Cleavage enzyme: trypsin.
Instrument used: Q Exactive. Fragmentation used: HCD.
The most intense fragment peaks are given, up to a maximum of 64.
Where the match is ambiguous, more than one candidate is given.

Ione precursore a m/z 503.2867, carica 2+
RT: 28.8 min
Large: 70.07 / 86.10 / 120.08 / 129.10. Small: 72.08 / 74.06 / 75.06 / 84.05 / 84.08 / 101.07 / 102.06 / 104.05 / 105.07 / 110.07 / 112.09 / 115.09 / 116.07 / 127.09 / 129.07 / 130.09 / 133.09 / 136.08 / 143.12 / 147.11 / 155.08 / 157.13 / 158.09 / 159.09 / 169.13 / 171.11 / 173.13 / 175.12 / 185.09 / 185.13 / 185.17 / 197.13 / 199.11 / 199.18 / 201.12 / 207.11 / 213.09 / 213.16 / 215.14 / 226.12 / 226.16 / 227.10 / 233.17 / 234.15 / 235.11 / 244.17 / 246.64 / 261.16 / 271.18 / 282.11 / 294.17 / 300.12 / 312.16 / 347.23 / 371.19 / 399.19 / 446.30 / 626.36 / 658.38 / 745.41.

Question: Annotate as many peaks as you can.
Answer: 147.11: y1 | 234.15: y2 | 347.23: y3 | 446.30: y4 | 658.38: y6 | 745.41: y7 | 261.16: b2 | 129.10: y1-H2O | 130.09: y1-NH3 | 215.14: y4-NH3++ | 233.17: a2 | 173.13: int(LS-CO) | 185.09: int(SP) | 185.17: int(VL-CO) | 201.12: int(LS) | 207.11: int(FS-CO) | 213.09: int(PD) | 213.16: int(VL) | 235.11: int(FS) | 282.11: int(SPD-H2O) | 300.12: int(SPD) | 312.16: int(PDV) | 399.19: int(SPDV) | 70.07: imm. P | 72.08: imm. V | 84.08: imm. K-NH3 | 86.10: imm. L/I | 120.08: imm. F

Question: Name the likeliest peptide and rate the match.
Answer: IFSPDVLSK (0.99)

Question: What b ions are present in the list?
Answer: b2.

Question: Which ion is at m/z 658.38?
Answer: m/z: 658.38 | Ion: y6 | Description: the last 6 residues (PDVLSK), charge 1+